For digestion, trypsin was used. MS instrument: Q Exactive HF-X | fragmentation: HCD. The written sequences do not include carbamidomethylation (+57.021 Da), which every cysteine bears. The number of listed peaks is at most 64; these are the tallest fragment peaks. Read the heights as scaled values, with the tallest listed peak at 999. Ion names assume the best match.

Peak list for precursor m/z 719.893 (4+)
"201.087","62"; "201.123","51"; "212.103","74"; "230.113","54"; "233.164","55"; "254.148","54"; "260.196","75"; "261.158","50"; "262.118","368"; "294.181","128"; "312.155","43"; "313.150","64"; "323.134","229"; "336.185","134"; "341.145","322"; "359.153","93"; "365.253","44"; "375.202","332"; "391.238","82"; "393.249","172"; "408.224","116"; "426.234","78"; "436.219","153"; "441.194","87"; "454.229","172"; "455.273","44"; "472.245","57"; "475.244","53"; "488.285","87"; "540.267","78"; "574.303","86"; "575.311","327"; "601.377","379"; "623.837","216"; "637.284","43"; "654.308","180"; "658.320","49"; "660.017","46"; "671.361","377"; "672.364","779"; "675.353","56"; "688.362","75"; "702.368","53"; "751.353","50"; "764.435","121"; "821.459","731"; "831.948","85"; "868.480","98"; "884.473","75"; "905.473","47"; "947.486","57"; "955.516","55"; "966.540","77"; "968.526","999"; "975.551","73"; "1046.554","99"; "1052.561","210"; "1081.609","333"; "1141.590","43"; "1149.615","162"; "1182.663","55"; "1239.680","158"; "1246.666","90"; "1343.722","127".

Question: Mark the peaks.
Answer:
y3: 475.24
y4: 574.30
y5: 671.36
y5++: 336.19
y8: 884.47
y9: 955.52
y10: 1052.56
y11: 1149.62
y11++: 575.31
y12: 1246.67
y12++: 623.84
y13: 1343.72
y13++: 672.36
y17++: 868.48
b2: 262.12
b3: 375.20
b4: 488.29
b10: 1141.59
int. GVP: 254.15
int. PPV: 294.18
int. PVD: 312.16
int. PPVV: 393.25
int. VNPP: 408.22
int. PVDE: 441.19
int. PVDEV: 540.27
int. PVDEVN: 654.31

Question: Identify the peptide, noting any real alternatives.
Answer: FNLLPVDEVNPPVVPPPPAGGVPVYHR
Match confidence: almost certain
Likely interfering peptide: EAGTLFGYPLMLK, 2+, precursor 720.38. Ions: b2 201.09, y2 260.20, b4 359.15, y3 391.24, y5 601.38, y6 764.44, y7 821.46, y8 968.53, y9 1081.61, y10 1182.66, y11 1239.68